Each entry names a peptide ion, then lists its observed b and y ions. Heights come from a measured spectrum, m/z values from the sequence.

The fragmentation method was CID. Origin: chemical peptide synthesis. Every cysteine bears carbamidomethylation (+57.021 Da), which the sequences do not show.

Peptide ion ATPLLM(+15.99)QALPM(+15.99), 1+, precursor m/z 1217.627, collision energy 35
<pre>
496.31  1 <b5>,
575.29  1 <y5>,
643.35  1 <b6>,
722.32  1 <y6>,
771.41  3 <b7>,
835.41  1 <y7>,
842.44  12 <b8>,
955.53  100 <b9>,
1045.54  11 <y9>,
1052.58  11 <b10>,
1146.59  1 <y10>
</pre>

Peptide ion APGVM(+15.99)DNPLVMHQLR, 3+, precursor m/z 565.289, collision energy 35
<pre>
169.10  2 <b2>,
175.12  1 <y1>,
226.12  4 <b3>,
277.16  2 <y4^2+>,
288.20  4 <y2>,
325.19  8 <b4>,
392.22  2 <y6^2+>,
416.26  1 <y3>,
472.22  2 <b5>,
553.32  27 <y4>,
554.31  24 <y9^2+>,
587.25  2 <b6>,
639.80  3 <b12^2+>,
684.36  3 <y5>,
685.34  100 <y11^2+>,
701.29  17 <b7>,
703.83  3 <b13^2+>,
734.87  13 <y12^2+>,
760.37  3 <b14^2+>,
783.43  1 <y6>,
798.35  2 <b8>,
896.51  1 <y7>,
911.43  5 <b9>,
993.57  1 <y8>,
1010.50  4 <b10>,
1141.54  1 <b11>
</pre>

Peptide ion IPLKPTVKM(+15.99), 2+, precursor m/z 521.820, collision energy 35
<pre>
166.05  10 <y1>,
211.14  7 <b2>,
247.64  1 <y4^2+>,
275.19  1 <b5^2+>,
294.15  4 <y2>,
296.16  1 <y5^2+>,
324.23  6 <b3>,
360.21  2 <y6^2+>,
375.25  1 <b7^2+>,
393.22  2 <y3>,
416.75  3 <y7^2+>,
439.30  12 <b8^2+>,
452.32  11 <b4>,
465.28  100 <y8^2+>,
494.26  2 <y4>,
549.38  1 <b5>,
591.32  30 <y5>,
650.42  1 <b6>,
719.41  9 <y6>,
749.49  9 <b7>,
832.50  11 <y7>,
877.59  18 <b8>,
929.55  4 <y8>
</pre>

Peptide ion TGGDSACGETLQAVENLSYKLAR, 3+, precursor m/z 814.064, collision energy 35
<pre>
244.17  1 <y4^2+>,
325.70  1 <y5^2+>,
331.12  5 <b4>,
359.24  2 <y3>,
369.22  1 <y6^2+>,
418.16  3 <b5>,
425.76  1 <y7^2+>,
482.78  2 <y8^2+>,
487.34  1 <y4>,
489.19  6 <b6>,
547.30  2 <y9^2+>,
596.84  1 <y10^2+>,
632.36  5 <y11^2+>,
649.22  1 <b7>,
650.40  3 <y5>,
696.39  7 <y12^2+>,
706.25  3 <b8>,
737.43  5 <y6>,
752.93  6 <y13^2+>,
803.45  14 <y14^2+>,
835.29  2 <b9>,
850.51  1 <y7>,
867.97  8 <y15^2+>,
896.48  61 <y16^2+>,
936.34  1 <b10>,
964.56  2 <y8>,
976.50  100 <y17^2+>,
1012.02  46 <y18^2+>,
1041.48  1 <b20^2+>,
1049.42  1 <b11>,
1055.53  41 <y19^2+>,
1093.60  4 <y9>,
1113.05  10 <y20^2+>,
1133.54  2 <b22^2+>,
1141.56  15 <y21^2+>,
1170.07  2 <y22^2+>,
1177.48  1 <b12>,
1192.67  1 <y10>,
1248.52  1 <b13>,
1263.71  1 <y11>,
1347.58  1 <b14>,
1391.76  1 <y12>,
1476.63  1 <b15>,
1605.90  1 <y14>,
1703.75  1 <b17>,
1791.96  1 <y16>
</pre>

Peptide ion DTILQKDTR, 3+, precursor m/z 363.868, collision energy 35
<pre>
175.12  2 <y1>,
196.10  1 <y3^2+>,
217.08  15 <b2>,
260.15  7 <y4^2+>,
276.17  16 <y2>,
324.18  7 <y5^2+>,
330.17  3 <b3>,
350.21  3 <b6^2+>,
380.72  53 <y6^2+>,
391.19  5 <y3>,
407.72  4 <b7^2+>,
437.26  100 <y7^2+>,
443.25  2 <b4>,
458.24  1 <b8^2+>,
487.79  5 <y8^2+>,
519.29  1 <y4>,
571.31  1 <b5>,
647.35  1 <y5>,
699.40  1 <b6>,
760.43  1 <y6>,
814.43  1 <b7>,
873.52  1 <y7>
</pre>

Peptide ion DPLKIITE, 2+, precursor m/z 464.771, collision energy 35
<pre>
148.06  21 <y1>,
213.09  11 <b2>,
227.64  1 <b4^2+>,
249.11  72 <y2>,
302.19  1 <y5^2+>,
326.17  23 <b3>,
340.72  1 <b6^2+>,
358.73  7 <y6^2+>,
362.19  7 <y3>,
391.24  15 <b7^2+>,
407.26  18 <y7^2+>,
454.27  14 <b4>,
475.28  9 <y4>,
567.35  10 <b5>,
603.37  39 <y5>,
680.43  100 <b6>,
716.46  30 <y6>,
781.48  59 <b7>,
813.51  1 <y7>
</pre>

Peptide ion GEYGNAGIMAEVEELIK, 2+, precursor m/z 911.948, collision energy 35
<pre>
260.20  1 <y2>,
350.13  1 <b3>,
373.28  4 <y3>,
407.16  1 <b4>,
502.32  7 <y4>,
521.20  2 <b5>,
531.28  2 <y9^2+>,
592.24  8 <b6>,
616.33  1 <y11^2+>,
631.37  12 <y5>,
649.26  1 <b7>,
651.85  1 <y12^2+>,
730.43  14 <y6>,
737.38  2 <y14^2+>,
762.34  12 <b8>,
818.92  20 <y15^2+>,
859.48  22 <y7>,
883.44  2 <y16^2+>,
893.38  6 <b9>,
930.51  39 <y8>,
964.42  5 <b10>,
1061.55  100 <y9>,
1093.46  4 <b11>,
1174.64  18 <y10>,
1192.53  6 <b12>,
1231.66  73 <y11>,
1302.70  20 <y12>,
1321.57  4 <b13>,
1416.74  5 <y13>,
1450.62  3 <b14>,
1473.76  6 <y14>,
1563.70  3 <b15>,
1636.83  1 <y15>,
1676.78  6 <b16>
</pre>

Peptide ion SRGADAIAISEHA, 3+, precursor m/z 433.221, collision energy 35
<pre>
151.08  1 <b3^2+>,
222.10  1 <y4^2+>,
227.11  4 <y2>,
244.12  2 <b5^2+>,
244.14  2 <b2>,
278.64  25 <y5^2+>,
279.64  4 <b6^2+>,
301.16  1 <b3>,
314.16  49 <y6^2+>,
336.18  44 <b7^2+>,
356.16  26 <y3>,
370.70  9 <y7^2+>,
371.70  100 <b8^2+>,
406.22  3 <y8^2+>,
443.19  80 <y4>,
463.73  1 <y9^2+>,
471.75  47 <b10^2+>,
487.23  5 <b5>,
499.25  2 <y10^2+>,
527.76  3 <y11^2+>,
536.28  4 <b11^2+>,
556.27  75 <y5>,
558.26  34 <b6>,
604.80  18 <b12^2+>,
605.81  26 <y12^2+>,
627.31  56 <y6>,
671.35  38 <b7>,
740.39  1 <y7>,
742.38  36 <b8>,
811.43  1 <y8>,
855.47  1 <b9>
</pre>

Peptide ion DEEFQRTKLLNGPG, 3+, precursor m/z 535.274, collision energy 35
<pre>
173.09  24 <y2>,
230.11  9 <y3>,
245.08  26 <b2>,
344.16  9 <y4>,
374.12  9 <b3>,
400.24  3 <y8^2+>,
403.18  6 <b6^2+>,
453.70  26 <b7^2+>,
457.24  6 <y5>,
478.29  13 <y9^2+>,
521.19  13 <b4>,
542.32  5 <y10^2+>,
570.32  4 <y6>,
574.29  19 <b9^2+>,
615.85  16 <y11^2+>,
630.83  42 <b10^2+>,
649.25  3 <b5>,
680.37  89 <y12^2+>,
687.85  100 <b11^2+>,
698.42  11 <y7>,
716.36  60 <b12^2+>,
744.89  2 <y13^2+>,
764.89  6 <b13^2+>,
799.47  2 <y8>,
805.35  2 <b6>,
906.40  4 <b7>,
955.57  1 <y9>,
1034.49  1 <b8>,
1147.57  1 <b9>,
1230.70  1 <y11>
</pre>

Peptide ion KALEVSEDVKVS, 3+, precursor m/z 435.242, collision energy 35
<pre>
157.12  1 <b3^2+>,
167.11  1 <y3^2+>,
200.14  2 <b2>,
205.12  4 <y2>,
271.17  2 <b5^2+>,
274.16  8 <y5^2+>,
313.22  6 <b3>,
314.69  26 <b6^2+>,
333.21  16 <y3>,
338.68  20 <y6^2+>,
379.21  20 <b7^2+>,
382.20  89 <y7^2+>,
432.28  1 <y4>,
436.72  1 <b8^2+>,
442.27  14 <b4>,
486.26  10 <b9^2+>,
496.25  5 <y9^2+>,
541.33  57 <b5>,
547.31  59 <y5>,
550.30  21 <b10^2+>,
552.79  2 <y10^2+>,
588.31  7 <y11^2+>,
599.84  100 <b11^2+>,
628.37  22 <b6>,
676.35  20 <y6>,
757.41  6 <b7>,
763.38  12 <y7>,
862.45  1 <y8>,
872.44  2 <b8>,
971.50  2 <b9>,
991.49  1 <y9>,
1099.60  1 <b10>
</pre>

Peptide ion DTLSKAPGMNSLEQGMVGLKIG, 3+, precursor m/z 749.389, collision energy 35
<pre>
217.08  1 <b2>,
244.17  1 <y5^2+>,
317.22  14 <y3>,
330.17  1 <b3>,
357.20  1 <b7^2+>,
359.22  1 <y7^2+>,
387.73  1 <y8^2+>,
417.20  1 <b4>,
430.30  1 <y4>,
451.23  1 <b9^2+>,
487.32  8 <y5>,
508.25  2 <b10^2+>,
516.28  1 <y10^2+>,
545.29  2 <b5>,
586.39  6 <y6>,
608.31  6 <b12^2+>,
616.33  5 <b6>,
616.34  5 <y12^2+>,
672.83  8 <b13^2+>,
673.36  8 <y13^2+>,
713.38  10 <b7>,
717.43  8 <y7>,
736.86  6 <b14^2+>,
765.37  1 <b15^2+>,
767.39  2 <y15^2+>,
770.40  1 <b8>,
774.45  3 <y8>,
815.92  4 <y16^2+>,
830.89  4 <b16^2+>,
851.44  1 <y17^2+>,
880.42  16 <b17^2+>,
901.44  6 <b9>,
902.51  4 <y9>,
908.93  10 <b18^2+>,
915.48  4 <y18^2+>,
959.00  4 <y19^2+>,
965.47  100 <b19^2+>,
1015.49  2 <b10>,
1015.54  2 <y20^2+>,
1029.52  94 <b20^2+>,
1031.56  7 <y10>,
1102.52  1 <b11>,
1144.64  1 <y11>,
1215.60  2 <b12>,
1231.67  1 <y12>,
1344.65  1 <b13>,
1345.71  1 <y13>,
1472.70  1 <b14>,
1533.78  1 <y15>,
1660.77  1 <b16>,
1759.84  1 <b17>,
1816.86  1 <b18>
</pre>

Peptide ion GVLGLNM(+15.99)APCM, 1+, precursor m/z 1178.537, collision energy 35
<pre>
407.14  17 <y3>,
440.29  2 <b5>,
478.18  6 <y4>,
554.33  2 <b6>,
625.21  16 <y5>,
701.37  6 <b7>,
739.26  100 <y6>,
772.40  42 <b8>,
852.34  6 <y7>,
869.45  1 <b9>,
909.36  15 <y8>,
1022.45  37 <y9>,
1029.49  9 <b10>,
1121.52  2 <y10>
</pre>

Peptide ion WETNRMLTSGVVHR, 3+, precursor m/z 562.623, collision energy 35
<pre>
175.12  16 <y1>,
206.13  1 <y3^2+>,
255.66  8 <y4^2+>,
284.17  16 <y5^2+>,
312.18  19 <y2>,
316.13  16 <b2>,
327.69  15 <y6^2+>,
344.16  7 <b5^2+>,
378.21  23 <y7^2+>,
409.68  16 <b6^2+>,
411.25  50 <y3>,
417.18  25 <b3>,
466.23  32 <b7^2+>,
500.27  12 <y9^2+>,
510.31  64 <y4>,
516.75  17 <b8^2+>,
531.22  100 <b4>,
567.34  23 <y5>,
635.35  39 <y11^2+>,
638.31  33 <b11^2+>,
654.37  61 <y6>,
685.87  85 <y12^2+>,
687.32  65 <b5>,
687.85  23 <b12^2+>,
750.39  51 <y13^2+>,
755.42  46 <y7>,
756.37  60 <b13^2+>,
818.36  7 <b6>,
868.50  16 <y8>,
931.45  15 <b7>,
999.54  4 <y9>,
1032.49  5 <b8>,
1119.53  3 <b9>,
1176.55  2 <b10>,
1275.61  2 <b11>
</pre>

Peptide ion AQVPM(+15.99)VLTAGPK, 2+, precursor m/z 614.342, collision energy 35
<pre>
200.10  16 <b2>,
244.17  1 <y2>,
293.68  1 <y6^2+>,
299.17  21 <b3>,
301.19  2 <y3>,
343.22  1 <y7^2+>,
372.22  2 <y4>,
396.22  1 <b4>,
465.26  59 <y9^2+>,
473.27  3 <y5>,
514.79  35 <y10^2+>,
543.26  4 <b5>,
578.82  8 <y11^2+>,
586.36  8 <y6>,
642.33  2 <b6>,
685.42  5 <y7>,
755.41  3 <b7>,
832.46  1 <y8>,
856.46  1 <b8>,
927.50  1 <b9>,
929.51  100 <y9>,
984.52  1 <b10>,
1028.58  16 <y10>,
1081.57  1 <b11>,
1156.64  1 <y11>
</pre>